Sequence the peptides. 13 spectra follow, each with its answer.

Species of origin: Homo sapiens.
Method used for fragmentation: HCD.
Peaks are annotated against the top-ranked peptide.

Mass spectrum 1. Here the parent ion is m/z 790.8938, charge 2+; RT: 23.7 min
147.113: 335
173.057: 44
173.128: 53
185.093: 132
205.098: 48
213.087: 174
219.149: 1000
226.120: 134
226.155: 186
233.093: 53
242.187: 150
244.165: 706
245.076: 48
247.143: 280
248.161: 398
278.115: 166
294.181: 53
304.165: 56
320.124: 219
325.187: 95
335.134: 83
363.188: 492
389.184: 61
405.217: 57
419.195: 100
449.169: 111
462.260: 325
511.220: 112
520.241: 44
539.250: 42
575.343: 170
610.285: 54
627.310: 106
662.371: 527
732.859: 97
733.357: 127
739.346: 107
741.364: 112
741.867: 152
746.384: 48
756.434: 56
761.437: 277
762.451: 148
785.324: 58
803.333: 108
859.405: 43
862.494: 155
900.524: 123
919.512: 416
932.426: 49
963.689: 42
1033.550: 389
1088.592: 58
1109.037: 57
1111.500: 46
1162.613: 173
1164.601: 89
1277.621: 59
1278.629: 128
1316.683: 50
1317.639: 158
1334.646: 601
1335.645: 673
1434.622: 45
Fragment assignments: 147.11 = y1 +K, 248.16 = y2 +T, 363.19 = y3 +D, 462.26 = y4 +V, 575.34 = y5 +L, 662.37 = y6 +S, 761.44 = y7 +V, 862.49 = y8 +T, 919.51 = y9 +G, 1033.55 = y10 +N, 1162.61 = y11 +E, 1277.62 = y12 +D, 1334.65 = y13 +G, 741.36 = y14++ +F, 247.14 = b2 +VF, 304.17 = b3 +G, 419.20 = b4 +D, 1317.64 = y13-NH3, 732.86 = y14-NH3++, 803.33 = b8-NH3, 219.15 = a2, 173.06 = int GD, 205.10 = int FG, 245.08 = int DE, 320.12 = int FGD, 449.17 = int FGDE, 733.36 = y14-NH3++ M+1, 741.87 = y14++ M+1, 1335.65 = y13 M+1
Peptide: VFGDENGTVSLVDTK [99%]
Modifications: none
Theoretical neutral mass: 1579.7730 Da
Matched intensity: 68%

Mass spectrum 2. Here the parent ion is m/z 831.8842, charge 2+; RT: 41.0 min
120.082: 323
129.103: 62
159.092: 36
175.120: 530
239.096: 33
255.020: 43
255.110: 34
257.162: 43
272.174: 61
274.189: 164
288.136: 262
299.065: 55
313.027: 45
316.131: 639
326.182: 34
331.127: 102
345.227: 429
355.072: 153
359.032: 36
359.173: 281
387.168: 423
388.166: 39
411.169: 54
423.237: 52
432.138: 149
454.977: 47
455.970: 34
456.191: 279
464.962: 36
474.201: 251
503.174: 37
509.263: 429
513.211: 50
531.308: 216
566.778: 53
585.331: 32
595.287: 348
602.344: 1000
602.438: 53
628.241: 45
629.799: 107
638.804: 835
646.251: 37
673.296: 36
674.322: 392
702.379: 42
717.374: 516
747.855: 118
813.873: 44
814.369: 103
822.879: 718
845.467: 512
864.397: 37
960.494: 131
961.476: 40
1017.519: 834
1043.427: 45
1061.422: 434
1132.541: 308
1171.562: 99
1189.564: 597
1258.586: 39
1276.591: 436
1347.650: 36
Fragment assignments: 175.12 = y1 +R, 274.19 = y2 +V, 345.23 = y3 +A, 531.31 = y4 +W, 602.34 = y5 +A, 717.37 = y6 +D, 845.47 = y7 +K, 960.49 = y8 +D, 1017.52 = y9 +G, 509.26 = y9++, 1132.54 = y10 +D, 566.78 = y10++, 1189.56 = y11 +G, 595.29 = y11++, 1276.59 = y12 +S, 638.80 = y12++, 674.32 = y13++ +A, 747.86 = y14++ +F, 316.13 = b3 +(pyro)-QGF, 387.17 = b4 +A, 474.20 = b5 +S, 646.25 = b7 +GD, 1061.42 = b11, 257.16 = y2-NH3, 1171.56 = y11-H2O, 1258.59 = y12-H2O, 629.80 = y12-H2O++, 456.19 = b5-H2O, 513.21 = b6-H2O, 628.24 = b7-H2O, 288.14 = a3, 359.17 = a4, 822.88 = prec-H2O++, 331.13 = int ASGD, 120.08 = immonium F, 159.09 = immonium W
Peptide: (pyro)-QGFASGDGDKDAWAVR [99%]
Modifications: cyclisation to pyroglutamate on the N-terminus
Theoretical neutral mass: 1661.7434 Da
Matched intensity: 89%

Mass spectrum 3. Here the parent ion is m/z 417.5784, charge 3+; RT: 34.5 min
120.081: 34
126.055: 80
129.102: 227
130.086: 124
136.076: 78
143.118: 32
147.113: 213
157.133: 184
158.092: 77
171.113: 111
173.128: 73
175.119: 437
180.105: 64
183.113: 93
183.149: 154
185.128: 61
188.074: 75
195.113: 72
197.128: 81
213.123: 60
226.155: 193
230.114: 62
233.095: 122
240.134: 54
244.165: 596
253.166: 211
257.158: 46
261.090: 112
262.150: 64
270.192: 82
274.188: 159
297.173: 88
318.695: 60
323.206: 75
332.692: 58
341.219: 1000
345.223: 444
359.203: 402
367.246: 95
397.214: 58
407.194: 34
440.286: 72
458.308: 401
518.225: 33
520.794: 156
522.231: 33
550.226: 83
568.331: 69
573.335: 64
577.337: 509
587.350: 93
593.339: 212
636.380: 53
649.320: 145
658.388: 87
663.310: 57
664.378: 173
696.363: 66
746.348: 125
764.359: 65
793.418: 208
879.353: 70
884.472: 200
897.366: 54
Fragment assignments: 175.12 = y1 +R, 274.19 = y2 +V, 345.22 = y3 +A, 458.31 = y4 +L, 587.35 = y5 +E, 658.39 = y6 +A, 520.79 = y9++ +RPE, 577.34 = y10++ +L, 367.25 = b3 +PLR, 593.34 = b5 +PE, 297.17 = b5++, 664.38 = b6 +A, 332.69 = b6++, 793.42 = b7 +E, 397.21 = b7++, 158.09 = y1-NH3, 257.16 = y2-NH3, 568.33 = y10-H2O++, 183.15 = a2, 636.38 = a6
Peptide: PLRPEAELAVR [99%]
Modifications: none
Theoretical neutral mass: 1249.7143 Da
Matched intensity: 38%

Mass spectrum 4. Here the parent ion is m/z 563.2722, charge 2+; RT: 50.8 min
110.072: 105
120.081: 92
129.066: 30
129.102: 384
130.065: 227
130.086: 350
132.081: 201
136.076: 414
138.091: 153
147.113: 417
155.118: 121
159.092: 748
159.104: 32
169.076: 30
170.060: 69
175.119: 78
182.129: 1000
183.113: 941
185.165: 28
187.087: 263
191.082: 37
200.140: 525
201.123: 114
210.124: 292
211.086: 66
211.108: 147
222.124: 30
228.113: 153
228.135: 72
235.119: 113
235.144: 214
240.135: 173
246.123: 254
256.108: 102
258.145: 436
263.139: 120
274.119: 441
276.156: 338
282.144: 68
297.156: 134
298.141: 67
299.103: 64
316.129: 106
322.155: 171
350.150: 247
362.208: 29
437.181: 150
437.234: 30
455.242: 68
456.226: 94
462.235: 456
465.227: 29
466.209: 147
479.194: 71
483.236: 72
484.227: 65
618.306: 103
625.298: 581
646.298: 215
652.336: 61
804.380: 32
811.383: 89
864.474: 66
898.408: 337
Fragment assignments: 147.11 = y1 +K, 276.16 = y2 +E, 462.24 = y3 +W, 625.30 = y4 +Y, 811.38 = y5 +W, 898.41 = y6 +S, 228.14 = b2 +QV, 129.10 = y1-H2O, 130.09 = y1-NH3, 258.15 = y2-H2O, 210.12 = b2-H2O, 211.11 = b2-NH3, 297.16 = b3-H2O, 298.14 = b3-NH3, 483.24 = b4-H2O, 646.30 = b5-H2O, 200.14 = a2, 246.12 = int SW-CO, 256.11 = int SW-H2O, 274.12 = int SW, 316.13 = int WE, 322.16 = int WY-CO, 350.15 = int WY, 437.18 = int SWY, 479.19 = int YWE, 136.08 = immonium Y, 159.09 = immonium W
Peptide: QVSWYWEK [99%]
Modifications: none
Theoretical neutral mass: 1124.5291 Da
Matched intensity: 59%

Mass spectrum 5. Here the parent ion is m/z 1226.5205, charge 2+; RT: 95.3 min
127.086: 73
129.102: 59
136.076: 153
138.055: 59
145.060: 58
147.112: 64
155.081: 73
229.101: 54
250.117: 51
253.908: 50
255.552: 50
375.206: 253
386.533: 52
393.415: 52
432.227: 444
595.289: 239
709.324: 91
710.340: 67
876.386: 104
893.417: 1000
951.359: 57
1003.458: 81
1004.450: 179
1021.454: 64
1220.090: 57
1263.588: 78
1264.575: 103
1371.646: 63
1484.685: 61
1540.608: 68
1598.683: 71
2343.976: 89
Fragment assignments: 147.11 = y1 +K, 375.21 = y3 +PM, 432.23 = y4 +G, 595.29 = y5 +Y, 709.32 = y6 +N, 893.42 = y8 +PS, 1263.59 = y11 +NQQ, 145.06 = b2 +GS, 129.10 = y1-H2O, 876.39 = y8-NH3, 1003.46 = y9-H2O, 1004.45 = y9-NH3, 127.09 = int GP-CO, 155.08 = int GP, 229.10 = int PM, 136.08 = immonium Y
Peptide: GSGNYNDFGNYNQQPSNYGPMK [90%]
Modifications: none
Theoretical neutral mass: 2451.0186 Da
Matched intensity: 75%

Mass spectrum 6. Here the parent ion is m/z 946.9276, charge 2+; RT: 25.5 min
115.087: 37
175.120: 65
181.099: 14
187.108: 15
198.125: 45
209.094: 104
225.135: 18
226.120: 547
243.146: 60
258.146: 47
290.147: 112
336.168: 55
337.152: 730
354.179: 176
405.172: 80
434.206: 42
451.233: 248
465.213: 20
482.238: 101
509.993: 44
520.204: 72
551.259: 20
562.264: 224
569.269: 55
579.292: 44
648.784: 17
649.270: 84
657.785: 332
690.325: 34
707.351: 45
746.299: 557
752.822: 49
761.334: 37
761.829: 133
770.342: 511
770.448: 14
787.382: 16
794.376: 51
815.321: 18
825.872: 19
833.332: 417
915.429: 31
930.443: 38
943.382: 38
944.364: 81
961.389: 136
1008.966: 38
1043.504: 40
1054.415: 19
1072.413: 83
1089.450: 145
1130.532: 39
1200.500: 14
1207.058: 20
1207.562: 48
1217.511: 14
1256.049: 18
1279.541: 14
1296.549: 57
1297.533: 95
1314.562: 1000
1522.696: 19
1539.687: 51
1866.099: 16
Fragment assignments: 175.12 = y1 +R, 290.15 = y2 +D, 405.17 = y3 +D, 520.20 = y4 +D, 746.30 = y6 +PE, 833.33 = y7 +S, 961.39 = y8 +Q, 1089.45 = y9 +Q, 1217.51 = y10 +Q, 1314.56 = y11 +P, 657.79 = y11++, 1539.69 = y13 +PQ, 770.34 = y13++, 226.12 = b2 +QP, 354.18 = b3 +Q, 451.23 = b4 +P, 579.29 = b5 +Q, 815.32 = y7-H2O, 943.38 = y8-H2O, 944.36 = y8-NH3, 1296.55 = y11-H2O, 1297.53 = y11-NH3, 648.78 = y11-H2O++, 649.27 = y11-NH3++, 761.33 = y13-H2O++, 761.83 = y13-NH3++, 209.09 = b2-NH3, 336.17 = b3-H2O, 337.15 = b3-NH3, 434.21 = b4-NH3, 562.26 = b5-NH3, 787.38 = b7-NH3, 915.43 = b8-NH3, 1043.50 = b9-NH3, 1130.53 = b10-NH3, 198.13 = a2, 482.24 = int QPQQ, 569.27 = int PQQQS, 707.35 = int PQPQQQ
Peptide: QPQPQPQQQSPEDDDR [99%]
Modifications: none
Theoretical neutral mass: 1891.8296 Da
Matched intensity: 90%

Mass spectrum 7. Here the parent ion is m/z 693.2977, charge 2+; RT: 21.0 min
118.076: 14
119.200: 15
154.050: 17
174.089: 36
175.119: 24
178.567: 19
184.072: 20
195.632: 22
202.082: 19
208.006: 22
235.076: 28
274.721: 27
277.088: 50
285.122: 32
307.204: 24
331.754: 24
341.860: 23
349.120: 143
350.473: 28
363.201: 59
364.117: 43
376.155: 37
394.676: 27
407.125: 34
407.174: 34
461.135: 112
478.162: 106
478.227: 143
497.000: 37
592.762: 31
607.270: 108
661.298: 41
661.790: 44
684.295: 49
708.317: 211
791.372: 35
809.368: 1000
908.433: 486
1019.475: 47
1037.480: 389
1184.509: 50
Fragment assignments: 175.12 = y1 +R, 363.20 = y3 +TS, 478.23 = y4 +D, 607.27 = y5 +E, 708.32 = y6 +T, 809.37 = y7 +T, 908.43 = y8 +V, 1037.48 = y9 +E, 1184.51 = y10 +M(ox), 592.76 = y10++, 202.08 = b2 +NS, 349.12 = b3 +M(ox), 478.16 = b4 +E, 1019.48 = y9-H2O, 184.07 = b2-H2O, 285.12 = b3-CH4SO, 461.14 = b4-NH3, 174.09 = a2, 661.30 = prec-CH4SO++, 684.30 = prec-H2O++, 235.08 = int SM(ox), 277.09 = int M(ox)E, 364.12 = int SM(ox)E, 376.16 = int M(ox)EV
Peptide: NSM(ox)EVTTEDTSR [99%]
Modifications: oxidation on M3
Theoretical neutral mass: 1384.5776 Da
Matched intensity: 88%

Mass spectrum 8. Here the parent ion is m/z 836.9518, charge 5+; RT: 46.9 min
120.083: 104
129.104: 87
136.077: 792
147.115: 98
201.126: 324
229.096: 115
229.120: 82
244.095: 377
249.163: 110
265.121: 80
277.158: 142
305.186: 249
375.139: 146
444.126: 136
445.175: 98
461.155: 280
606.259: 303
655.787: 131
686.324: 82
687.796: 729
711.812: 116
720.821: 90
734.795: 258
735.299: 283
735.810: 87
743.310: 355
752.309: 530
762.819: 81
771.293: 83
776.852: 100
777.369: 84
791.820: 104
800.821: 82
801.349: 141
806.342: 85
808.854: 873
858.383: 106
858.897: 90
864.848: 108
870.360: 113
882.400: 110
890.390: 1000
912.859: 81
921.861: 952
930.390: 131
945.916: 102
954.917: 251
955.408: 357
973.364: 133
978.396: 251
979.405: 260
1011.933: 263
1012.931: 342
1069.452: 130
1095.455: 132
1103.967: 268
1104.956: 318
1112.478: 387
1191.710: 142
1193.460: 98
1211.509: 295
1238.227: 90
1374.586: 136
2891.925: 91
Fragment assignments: 147.12 = y1 +K, 305.19 = y3 +GT, 686.32 = y6 +AM(ox)Y, 801.35 = y7 +D, 930.39 = y8 +E, 1211.51 = y11 +GSH, 606.26 = y11++, 1374.59 = y12 +Y, 687.80 = y12++, 752.31 = y13++ +E, 808.85 = y14++ +L, 890.39 = y15++ +Y, 954.92 = y16++ +E, 1011.93 = y17++ +N, 1112.48 = y19++ +SN, 129.10 = y1-H2O, 743.31 = y13-H2O++, 776.85 = y14-CH4SO++, 945.92 = y16-H2O++, 1103.97 = y19-NH3++, 201.13 = int IS, 229.10 = int NN, 229.12 = int DI, 244.10 = int DQ, 249.16 = int YL-CO, 277.16 = int YL, 375.14 = int DQM, 445.18 = int SNNE, 120.08 = immonium F, 136.08 = immonium Y
Peptide: GKNYYFVSHDQMMQDISNNEYLEYGSHEDAM(ox)YGTK [90%]
Modifications: oxidation on M31
Theoretical neutral mass: 4179.7561 Da
Matched intensity: 60%

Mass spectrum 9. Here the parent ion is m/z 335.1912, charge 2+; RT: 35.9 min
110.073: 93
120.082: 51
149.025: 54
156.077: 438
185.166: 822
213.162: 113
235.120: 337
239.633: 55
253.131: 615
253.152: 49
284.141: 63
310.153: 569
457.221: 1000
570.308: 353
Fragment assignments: 156.08 = y1 +H, 253.13 = y2 +P, 310.15 = y3 +G, 457.22 = y4 +F, 570.31 = y5 +L, 213.16 = b2 +VL, 235.12 = y2-H2O, 185.17 = a2, 110.07 = immonium H, 120.08 = immonium F
Peptide: VLFGPH [99%]
Modifications: none
Theoretical neutral mass: 668.3646 Da
Matched intensity: 95%

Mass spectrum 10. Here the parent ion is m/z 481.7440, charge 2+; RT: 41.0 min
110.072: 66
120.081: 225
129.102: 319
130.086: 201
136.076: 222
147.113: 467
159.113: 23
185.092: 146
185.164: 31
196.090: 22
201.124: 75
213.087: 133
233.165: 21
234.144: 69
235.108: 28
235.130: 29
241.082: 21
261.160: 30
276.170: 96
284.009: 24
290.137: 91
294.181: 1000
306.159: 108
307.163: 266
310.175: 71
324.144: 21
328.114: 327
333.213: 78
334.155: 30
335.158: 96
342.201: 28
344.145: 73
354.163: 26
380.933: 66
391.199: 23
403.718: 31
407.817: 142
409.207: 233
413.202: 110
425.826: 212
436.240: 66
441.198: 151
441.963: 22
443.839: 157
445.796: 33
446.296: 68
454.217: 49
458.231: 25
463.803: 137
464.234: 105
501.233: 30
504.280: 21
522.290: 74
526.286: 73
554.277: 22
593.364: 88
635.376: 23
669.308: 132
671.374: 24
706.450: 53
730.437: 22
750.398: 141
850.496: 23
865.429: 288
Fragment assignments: 147.11 = y1 +K, 294.18 = y2 +F, 409.21 = y3 +N(deam), 522.29 = y4 +L, 635.38 = y5 +L, 750.40 = y6 +D, 865.43 = y7 +D, 213.09 = b2 +PD, 328.11 = b3 +D, 441.20 = b4 +L, 554.28 = b5 +L, 669.31 = b6 +N(deam), 129.10 = y1-H2O, 130.09 = y1-NH3, 276.17 = y2-H2O, 391.20 = y3-H2O, 504.28 = y4-H2O, 185.09 = a2, 413.20 = a4, 526.29 = a5, 342.20 = int DLL, 344.15 = int DDL, 120.08 = immonium F
Peptide: PDDLLN(deam)FK [99%]
Modifications: deamidation on N6
Theoretical neutral mass: 961.4757 Da
Matched intensity: 61%

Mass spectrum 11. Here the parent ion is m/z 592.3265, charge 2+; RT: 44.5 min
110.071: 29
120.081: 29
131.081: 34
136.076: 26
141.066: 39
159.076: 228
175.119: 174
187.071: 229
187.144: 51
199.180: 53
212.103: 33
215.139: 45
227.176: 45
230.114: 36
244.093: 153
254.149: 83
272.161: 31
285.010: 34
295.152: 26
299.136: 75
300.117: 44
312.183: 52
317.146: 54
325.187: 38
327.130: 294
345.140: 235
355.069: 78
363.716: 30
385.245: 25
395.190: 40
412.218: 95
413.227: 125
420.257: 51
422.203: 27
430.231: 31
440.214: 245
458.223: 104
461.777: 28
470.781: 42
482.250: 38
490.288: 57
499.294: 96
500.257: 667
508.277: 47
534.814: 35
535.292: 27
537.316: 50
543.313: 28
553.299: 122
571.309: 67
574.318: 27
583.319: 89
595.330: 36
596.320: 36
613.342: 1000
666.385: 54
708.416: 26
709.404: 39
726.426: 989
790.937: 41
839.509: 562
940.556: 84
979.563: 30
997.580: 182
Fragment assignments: 175.12 = y1 +R, 413.23 = y3 +TH, 500.26 = y4 +S, 613.34 = y5 +L, 726.43 = y6 +L, 363.72 = y6++, 839.51 = y7 +L, 420.26 = y7++, 940.56 = y8 +T, 470.78 = y8++, 997.58 = y9 +G, 499.29 = y9++, 534.81 = y10++ +A, 187.07 = b2 +DA, 244.09 = b3 +G, 345.14 = b4 +T, 458.22 = b5 +L, 571.31 = b6 +L, 295.15 = y2-NH3, 482.25 = y4-H2O, 595.33 = y5-H2O, 596.32 = y5-NH3, 708.42 = y6-H2O, 709.40 = y6-NH3, 461.78 = y8-H2O++, 979.56 = y9-H2O, 490.29 = y9-H2O++, 327.13 = b4-H2O, 440.21 = b5-H2O, 553.30 = b6-H2O, 666.39 = b7-H2O, 159.08 = a2, 317.15 = a4, 430.23 = a5, 543.31 = a6, 583.32 = prec-H2O++, 187.14 = int TL-CO, 199.18 = int LL-CO, 212.10 = int AGT-H2O, 215.14 = int TL, 227.18 = int LL, 230.11 = int AGT, 254.15 = int GTL-H2O, 272.16 = int GTL, 385.25 = int GTLL, 110.07 = immonium H
Peptide: DAGTLLLSTHR [99%]
Modifications: none
Theoretical neutral mass: 1182.6357 Da
Matched intensity: 89%

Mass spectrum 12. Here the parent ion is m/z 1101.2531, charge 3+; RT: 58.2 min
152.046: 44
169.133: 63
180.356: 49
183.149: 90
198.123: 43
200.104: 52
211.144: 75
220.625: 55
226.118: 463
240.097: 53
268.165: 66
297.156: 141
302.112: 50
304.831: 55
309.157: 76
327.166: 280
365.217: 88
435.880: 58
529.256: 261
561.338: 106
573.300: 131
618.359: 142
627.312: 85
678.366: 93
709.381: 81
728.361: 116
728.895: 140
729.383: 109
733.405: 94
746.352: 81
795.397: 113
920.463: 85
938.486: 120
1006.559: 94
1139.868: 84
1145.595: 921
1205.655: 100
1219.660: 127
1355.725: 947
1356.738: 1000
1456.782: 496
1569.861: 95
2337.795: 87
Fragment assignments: 365.22 = y3 +FAK, 561.34 = y5 +PV, 618.36 = y6 +G, 1145.60 = y11, 573.30 = y11++, 1355.73 = y13 +PL, 678.37 = y13++, 1456.78 = y14 +T, 728.90 = y14++, 1569.86 = y15 +I, 200.10 = b2 +AQ, 297.16 = b3 +P, 627.31 = b6 +QTT, 728.36 = b7 +T, 938.49 = b9 +PL, 1205.66 = b12 +PAV, 183.15 = int PL-CO, 198.12 = int QP-CO, 211.14 = int PL, 226.12 = int QP, 268.17 = int PAV, 309.16 = int PQT-H2O, 327.17 = int PQT, 1356.74 = y13 M+1
Peptide: AQPQTTTPLPAVSGSPGAAITPLPSTQNGPVFAK [90%]
Modifications: none
Theoretical neutral mass: 3300.7354 Da
Matched intensity: 78%

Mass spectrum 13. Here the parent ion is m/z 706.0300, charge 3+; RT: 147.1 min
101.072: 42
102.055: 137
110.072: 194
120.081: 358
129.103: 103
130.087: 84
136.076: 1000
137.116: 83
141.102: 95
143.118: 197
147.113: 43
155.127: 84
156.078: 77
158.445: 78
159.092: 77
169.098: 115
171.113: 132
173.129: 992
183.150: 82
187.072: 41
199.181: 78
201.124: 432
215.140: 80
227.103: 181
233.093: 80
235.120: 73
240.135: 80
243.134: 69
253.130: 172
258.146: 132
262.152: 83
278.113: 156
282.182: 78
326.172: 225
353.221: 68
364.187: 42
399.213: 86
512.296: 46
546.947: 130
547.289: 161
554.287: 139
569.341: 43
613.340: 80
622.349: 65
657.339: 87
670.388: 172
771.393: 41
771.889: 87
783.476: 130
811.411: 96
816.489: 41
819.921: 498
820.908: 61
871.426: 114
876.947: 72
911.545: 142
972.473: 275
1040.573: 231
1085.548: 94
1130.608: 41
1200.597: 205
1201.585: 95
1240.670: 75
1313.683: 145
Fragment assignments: 262.15 = y2 +SR, 399.21 = y3 +H, 512.30 = y4 +L, 613.34 = y5 +T, 871.43 = y7 +EE, 972.47 = y8 +T, 1085.55 = y9 +I, 1200.60 = y10 +D, 1313.68 = y11 +L, 657.34 = y11++, 771.39 = y13++ +EV, 819.92 = y14++ +P, 876.95 = y15++ +N, 201.12 = b2 +SI, 364.19 = b3 +Y, 811.41 = y14-NH3++, 173.13 = a2, 215.14 = int IT, 227.10 = int PE, 278.11 = int YN, 326.17 = int PEV, 102.06 = immonium E, 110.07 = immonium H, 136.08 = immonium Y
Peptide: SIYNPEVLDITEETLHSR [99%]
Modifications: none
Theoretical neutral mass: 2115.0484 Da
Matched intensity: 56%